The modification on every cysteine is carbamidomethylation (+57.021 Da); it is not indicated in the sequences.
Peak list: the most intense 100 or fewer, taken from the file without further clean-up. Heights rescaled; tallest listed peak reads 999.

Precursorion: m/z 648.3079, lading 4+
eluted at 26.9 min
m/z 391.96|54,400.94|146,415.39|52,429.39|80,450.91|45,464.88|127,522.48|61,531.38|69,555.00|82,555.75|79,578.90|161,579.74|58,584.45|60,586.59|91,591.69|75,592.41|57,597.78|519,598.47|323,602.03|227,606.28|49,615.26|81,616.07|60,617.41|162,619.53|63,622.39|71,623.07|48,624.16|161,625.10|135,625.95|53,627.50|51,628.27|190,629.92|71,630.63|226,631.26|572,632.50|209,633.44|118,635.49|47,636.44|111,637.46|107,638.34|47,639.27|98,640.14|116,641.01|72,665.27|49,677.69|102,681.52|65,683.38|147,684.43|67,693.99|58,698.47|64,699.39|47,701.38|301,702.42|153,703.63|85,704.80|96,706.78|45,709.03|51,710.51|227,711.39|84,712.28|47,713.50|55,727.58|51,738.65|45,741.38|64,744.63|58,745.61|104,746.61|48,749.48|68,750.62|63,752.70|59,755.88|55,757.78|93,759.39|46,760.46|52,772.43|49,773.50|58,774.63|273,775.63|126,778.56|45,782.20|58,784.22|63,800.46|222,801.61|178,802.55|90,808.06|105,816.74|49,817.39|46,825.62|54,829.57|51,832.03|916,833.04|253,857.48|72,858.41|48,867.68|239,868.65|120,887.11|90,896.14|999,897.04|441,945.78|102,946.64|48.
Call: EHFTSVVGADQDDAEMLAEELRK
Certainty: 99%
Calculated monoisotopic mass: 2589.2017 Da
Mass error: +0.3 ppm
Intensity explained: 36%
Bonds covered: 7 of 22
Observed mass: 2589.202 Da
Peak assignments:
b7²⁺ 400.94
b9²⁺ 464.88
b11²⁺ 586.59
y16³⁺ 597.78
b6-H2O 683.38
b6-H2O 13C 684.43
b6 or b13²⁺ 701.38
y12²⁺ 710.51
y6 745.61
y6 13C 746.61
y13²⁺ 774.63
b7 800.46
y14²⁺ 832.03
b8 857.48
y15²⁺ 867.68
y16²⁺ 896.14
y17²⁺ 945.78

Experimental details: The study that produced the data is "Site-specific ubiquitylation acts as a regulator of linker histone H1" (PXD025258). Sample details: method: intact protein mass, micrOTOF II ESI-TOF. The peptides result from digestion with trypsin. Fragmentation type: CID. Fragment m/z values are accurate only to about 0.5.